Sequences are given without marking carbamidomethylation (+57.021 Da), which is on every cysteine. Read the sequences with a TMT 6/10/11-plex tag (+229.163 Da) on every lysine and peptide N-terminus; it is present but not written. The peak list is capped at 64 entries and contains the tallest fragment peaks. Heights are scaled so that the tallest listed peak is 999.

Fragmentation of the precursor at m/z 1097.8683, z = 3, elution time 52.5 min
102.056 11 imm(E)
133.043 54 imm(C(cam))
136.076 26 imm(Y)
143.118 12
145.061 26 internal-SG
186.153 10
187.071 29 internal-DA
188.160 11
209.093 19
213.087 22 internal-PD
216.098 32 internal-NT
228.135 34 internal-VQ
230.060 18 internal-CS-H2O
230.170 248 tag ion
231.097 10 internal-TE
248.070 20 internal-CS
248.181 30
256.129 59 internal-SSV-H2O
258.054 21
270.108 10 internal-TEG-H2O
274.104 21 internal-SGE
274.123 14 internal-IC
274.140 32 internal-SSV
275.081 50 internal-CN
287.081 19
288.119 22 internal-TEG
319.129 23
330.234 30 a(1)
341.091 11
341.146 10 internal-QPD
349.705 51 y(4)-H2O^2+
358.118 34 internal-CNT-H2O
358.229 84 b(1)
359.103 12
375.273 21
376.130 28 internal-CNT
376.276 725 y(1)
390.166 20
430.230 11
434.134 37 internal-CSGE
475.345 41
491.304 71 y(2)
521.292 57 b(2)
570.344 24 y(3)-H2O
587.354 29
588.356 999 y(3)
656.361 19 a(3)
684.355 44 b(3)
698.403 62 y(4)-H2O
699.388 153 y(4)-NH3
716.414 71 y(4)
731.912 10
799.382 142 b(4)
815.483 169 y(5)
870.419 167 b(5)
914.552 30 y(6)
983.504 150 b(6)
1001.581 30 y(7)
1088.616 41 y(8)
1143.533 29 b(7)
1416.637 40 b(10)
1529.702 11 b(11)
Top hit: QYYDAICSGEICNTEGISSVVQPDK
Estimated confidence: 99%
Alternative assignments: none
Chemical formula: C135[13C]8H225N33[15N]2O49S2 | Monoisotopic mass: 3290.5841 Da | Mass error: -0.3 ppm | Intensity explained: 93% | Bond coverage: 17 of 24 | Protein: Tropomodulin-4 (Tmod4, Q9JLH8) | Location: 145-169 | Organism: Mus musculus | Measured neutral mass: 3290.583 Da | Stretches of unproven order: S8-E10, C12-I17

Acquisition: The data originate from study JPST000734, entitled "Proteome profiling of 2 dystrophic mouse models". The material is from Mus musculus. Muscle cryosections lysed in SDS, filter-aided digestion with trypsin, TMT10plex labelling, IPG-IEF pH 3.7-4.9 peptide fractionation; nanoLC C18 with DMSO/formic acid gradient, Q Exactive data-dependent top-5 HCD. Sample details: strain: C57BL/6 background; material: tibialis anterior muscle; health: mixed: healthy and Duchenne muscular dystrophy models; time: 80 weeks of age; multiplexed genotypes: wild type, mdx, mdx52 (3 mice each); fraction: IEF fraction 09. The proteins had been digested by trypsin. Tandem mass spectra were obtained on Q Exactive by means of HCD fragmentation.